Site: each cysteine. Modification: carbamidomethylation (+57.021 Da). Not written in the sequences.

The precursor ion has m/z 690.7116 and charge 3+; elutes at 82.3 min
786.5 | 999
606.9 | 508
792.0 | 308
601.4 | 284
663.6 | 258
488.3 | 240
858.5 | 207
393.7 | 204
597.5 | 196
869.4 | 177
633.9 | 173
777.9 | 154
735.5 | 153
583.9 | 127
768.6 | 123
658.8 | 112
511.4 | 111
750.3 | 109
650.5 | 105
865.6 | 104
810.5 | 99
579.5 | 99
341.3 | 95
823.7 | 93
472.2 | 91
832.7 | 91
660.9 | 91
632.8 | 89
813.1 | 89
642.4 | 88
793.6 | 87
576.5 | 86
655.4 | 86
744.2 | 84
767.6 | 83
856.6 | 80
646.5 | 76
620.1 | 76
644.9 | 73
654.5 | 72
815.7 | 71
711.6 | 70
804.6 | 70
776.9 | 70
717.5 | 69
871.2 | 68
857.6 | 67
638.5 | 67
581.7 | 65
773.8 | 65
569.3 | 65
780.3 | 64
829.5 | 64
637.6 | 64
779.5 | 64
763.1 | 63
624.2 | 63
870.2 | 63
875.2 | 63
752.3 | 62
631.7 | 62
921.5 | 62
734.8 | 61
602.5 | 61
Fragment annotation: 341.3 = b3, 488.3 = b4, 576.5 = y5, 601.4 = b5, 602.5 = b5 13C, 606.9 = y11²⁺, 633.9 = b12-H2O²⁺, 663.6 = y12²⁺, 717.5 = a7, 735.5 = y14²⁺, 786.5 = y7, 858.5 = b8, 865.6 = y16²⁺
Putative IDs: {"(+27.99)-IAQFLSGIPETVPLSTVNR": "tentative, 40%"}
Measured neutral mass: 2069.113 Da

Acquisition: Species in the dataset: Mus musculus and Rattus norvegicus. Experimental condition: material: brain membrane fraction; treatment: affinity purification with anti-GBRG2; method: Orbitrap Elite, CID top10. The protein sample was treated with trypsin for digestion. The experiment used CID for fragmentation. Fragment masses are of low resolution, good to about 0.5 m/z.